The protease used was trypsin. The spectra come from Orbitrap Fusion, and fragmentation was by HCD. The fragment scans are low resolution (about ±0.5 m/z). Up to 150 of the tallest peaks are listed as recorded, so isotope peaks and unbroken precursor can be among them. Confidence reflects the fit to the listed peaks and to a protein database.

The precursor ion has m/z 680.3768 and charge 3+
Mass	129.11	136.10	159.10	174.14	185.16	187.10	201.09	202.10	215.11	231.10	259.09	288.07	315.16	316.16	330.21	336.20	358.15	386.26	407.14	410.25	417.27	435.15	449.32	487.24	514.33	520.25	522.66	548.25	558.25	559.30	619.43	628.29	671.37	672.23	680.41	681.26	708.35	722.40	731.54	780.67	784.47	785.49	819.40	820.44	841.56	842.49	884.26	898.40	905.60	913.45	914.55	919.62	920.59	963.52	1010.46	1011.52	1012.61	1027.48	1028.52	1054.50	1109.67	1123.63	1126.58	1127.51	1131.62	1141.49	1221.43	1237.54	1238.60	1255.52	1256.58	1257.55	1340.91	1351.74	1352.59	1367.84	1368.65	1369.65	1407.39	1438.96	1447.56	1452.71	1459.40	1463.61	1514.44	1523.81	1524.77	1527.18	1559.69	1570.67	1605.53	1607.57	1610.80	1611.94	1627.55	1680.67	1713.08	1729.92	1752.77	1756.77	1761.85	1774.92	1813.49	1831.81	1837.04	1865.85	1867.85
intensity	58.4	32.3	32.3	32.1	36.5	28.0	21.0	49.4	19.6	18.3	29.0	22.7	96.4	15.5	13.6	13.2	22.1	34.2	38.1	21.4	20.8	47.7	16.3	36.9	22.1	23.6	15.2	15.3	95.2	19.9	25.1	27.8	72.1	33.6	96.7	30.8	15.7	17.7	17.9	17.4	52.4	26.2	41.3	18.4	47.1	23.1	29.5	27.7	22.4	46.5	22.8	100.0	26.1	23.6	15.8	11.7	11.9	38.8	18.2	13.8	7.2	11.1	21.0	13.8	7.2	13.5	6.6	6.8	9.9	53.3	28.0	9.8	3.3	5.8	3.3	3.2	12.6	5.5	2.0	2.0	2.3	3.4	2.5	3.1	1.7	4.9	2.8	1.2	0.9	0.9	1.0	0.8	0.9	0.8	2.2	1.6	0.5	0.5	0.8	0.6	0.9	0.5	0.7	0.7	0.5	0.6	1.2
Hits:
  NSGVIRVGDEVEILATAPAK (99%)
Formula: C88H151N25O30; Error: +1.3 ppm; Matched intensity: 61%; Backbone bonds with an ion: 13 of 19; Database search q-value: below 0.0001; Measured neutral mass: 2038.109 Da
Assignments: y3 +PAK 315.16, y4 +A 386.26, y5 +T 487.24, y6 +A 558.25, y7 +L 671.37, y7++ 336.20, y8 +I 784.47, y9 +E 913.45, y10 +V 1012.61, y11 +E 1141.49, y16++ 841.56, y18++ +GV 919.62, y19++ +S 963.52, b2 +NS 202.10, b3 +G 259.09, b4 +V 358.15, b9 898.40, b10 +E 1027.48, b10++ 514.33, b11 +V 1126.58, b12 +E 1255.52, b12++ 628.29, b13 +I 1368.65, y1-H2O 129.11, y2-NH3 201.09, y11-H2O 1123.63, b7-H2O 708.35, b10-NH3 1010.46, b11-NH3 1109.67, b12-H2O 1237.54, b12-H2O++ 619.43, b13-NH3 1351.74, b14-H2O 1463.61, a2 174.14, a3 231.10, y12-H2O or b12-NH3 1238.60, y6 M+1 559.30, y7 M+1 672.23, y8 M+1 785.49, y9 M+1 914.55, b10-NH3 M+1 1011.52, b10 M+1 1028.52, b11 M+1 1127.51, b13-NH3 M+1 1352.59, b13 M+1 1369.65